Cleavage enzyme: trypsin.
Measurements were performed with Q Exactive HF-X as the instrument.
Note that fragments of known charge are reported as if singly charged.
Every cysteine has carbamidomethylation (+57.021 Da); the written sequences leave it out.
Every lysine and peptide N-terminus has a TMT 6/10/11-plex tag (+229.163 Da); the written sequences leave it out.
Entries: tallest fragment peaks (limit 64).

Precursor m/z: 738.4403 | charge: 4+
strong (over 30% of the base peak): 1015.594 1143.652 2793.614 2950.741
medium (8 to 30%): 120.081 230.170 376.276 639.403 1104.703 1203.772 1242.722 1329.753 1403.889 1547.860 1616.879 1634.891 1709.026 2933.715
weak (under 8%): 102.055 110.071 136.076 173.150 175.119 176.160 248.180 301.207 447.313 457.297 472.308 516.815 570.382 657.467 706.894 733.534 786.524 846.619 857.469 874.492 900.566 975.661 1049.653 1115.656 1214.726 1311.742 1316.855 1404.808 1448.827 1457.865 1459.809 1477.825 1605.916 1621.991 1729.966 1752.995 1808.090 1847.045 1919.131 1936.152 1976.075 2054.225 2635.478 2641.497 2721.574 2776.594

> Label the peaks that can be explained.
[(376.276, "y1"), (733.534, "y2"), (846.619, "y3"), (975.661, "y4"), (1104.703, "y5"), (1203.772, "y6"), (1316.855, "y7"), (1403.889, "y8"), (1621.991, "y10"), (1709.026, "y11"), (1808.090, "y12"), (1936.152, "y13"), (301.207, "b1"), (786.524, "b3"), (900.566, "b4"), (1015.594, "b5"), (1143.652, "b6"), (1242.722, "b7"), (1329.753, "b8"), (1547.860, "b10"), (1634.891, "b11"), (874.492, "b12(2+)"), (1847.045, "b13"), (1976.075, "b14"), (1919.131, "y13-NH3"), (1311.742, "b8-H2O"), (1616.879, "b11-H2O"), (1729.966, "b12-H2O"), (1115.656, "a6"), (1214.726, "a7"), (2950.741, "precursor"), (102.055, "imm. E"), (120.081, "imm. F"), (230.170, "whole tag")]

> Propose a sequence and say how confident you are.
AKQNDQVSFASLVEELKK
Confidence in the match: 99%

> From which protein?
Kinectin (KTN1, Q86UP2), residues 784 to 801.

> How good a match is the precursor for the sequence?
theoretical_mz=738.4400; error=+0.4 ppm.